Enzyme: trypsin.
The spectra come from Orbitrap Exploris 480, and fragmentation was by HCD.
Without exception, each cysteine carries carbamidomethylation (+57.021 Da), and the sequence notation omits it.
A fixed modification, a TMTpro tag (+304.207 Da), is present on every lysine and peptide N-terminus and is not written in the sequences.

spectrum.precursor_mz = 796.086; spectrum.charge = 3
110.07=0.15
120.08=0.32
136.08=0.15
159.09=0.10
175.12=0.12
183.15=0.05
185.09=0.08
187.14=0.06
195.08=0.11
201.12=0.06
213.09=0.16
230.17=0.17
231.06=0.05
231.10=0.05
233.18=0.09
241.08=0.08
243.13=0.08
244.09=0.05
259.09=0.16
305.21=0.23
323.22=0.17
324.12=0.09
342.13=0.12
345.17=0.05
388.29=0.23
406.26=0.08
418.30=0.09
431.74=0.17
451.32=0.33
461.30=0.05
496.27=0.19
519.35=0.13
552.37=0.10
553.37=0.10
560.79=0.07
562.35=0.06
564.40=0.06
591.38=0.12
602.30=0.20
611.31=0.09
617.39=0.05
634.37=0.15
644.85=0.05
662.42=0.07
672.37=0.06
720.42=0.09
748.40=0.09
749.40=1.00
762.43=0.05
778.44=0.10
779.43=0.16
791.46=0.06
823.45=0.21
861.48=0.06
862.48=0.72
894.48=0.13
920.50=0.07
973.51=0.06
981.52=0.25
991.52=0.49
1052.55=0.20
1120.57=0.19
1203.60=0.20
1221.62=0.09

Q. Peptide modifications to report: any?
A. No, nothing to report.

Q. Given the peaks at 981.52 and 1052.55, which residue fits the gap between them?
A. Observed difference: 71.03. Matching residue: alanine (A). Residue mass: 71.04.

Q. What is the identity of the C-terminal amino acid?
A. N, that is, asparagine.

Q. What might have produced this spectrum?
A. TIDDLEETLASAKEEN (99%)

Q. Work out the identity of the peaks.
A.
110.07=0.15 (?)
120.08=0.32 (?)
136.08=0.15 (?)
159.09=0.10 (?)
175.12=0.12 (?)
183.15=0.05 (?)
185.09=0.08 (?)
187.14=0.06 (?)
195.08=0.11 (?)
201.12=0.06 (?)
213.09=0.16 (internal-ET-H2O)
230.17=0.17 (?)
231.06=0.05 (internal-DD)
231.10=0.05 (internal-ET)
233.18=0.09 (?)
241.08=0.08 (internal-EE-H2O)
243.13=0.08 (internal-LE)
244.09=0.05 (y(2)-H2O)
259.09=0.16 (internal-EE)
305.21=0.23 (whole tag)
323.22=0.17 (?)
324.12=0.09 (?)
342.13=0.12 (?)
345.17=0.05 (?)
388.29=0.23 (?)
406.26=0.08 (b(1))
418.30=0.09 (?)
431.74=0.17 (?)
451.32=0.33 (?)
461.30=0.05 (?)
496.27=0.19 (?)
519.35=0.13 (b(2))
552.37=0.10 (?)
553.37=0.10 (?)
560.79=0.07 (?)
562.35=0.06 (internal-KE)
564.40=0.06 (?)
591.38=0.12 (internal-SAK)
602.30=0.20 (?)
611.31=0.09 (?)
617.39=0.05 (?)
634.37=0.15 (b(3))
644.85=0.05 (?)
662.42=0.07 (internal-ASAK)
672.37=0.06 (?)
720.42=0.09 (internal-SAKE)
748.40=0.09 (?)
749.40=1.00 (b(4))
762.43=0.05 (internal-AKEE)
778.44=0.10 (?)
779.43=0.16 (?)
791.46=0.06 (?)
823.45=0.21 (y(4))
861.48=0.06 (?)
862.48=0.72 (b(5))
894.48=0.13 (y(5))
920.50=0.07 (?)
973.51=0.06 (b(6)-H2O)
981.52=0.25 (y(6))
991.52=0.49 (b(6))
1052.55=0.20 (y(7))
1120.57=0.19 (b(7))
1203.60=0.20 (b(8)-H2O)
1221.62=0.09 (b(8))

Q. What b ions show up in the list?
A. b1, b2, b3, b4, b5, b6, b7 and b8.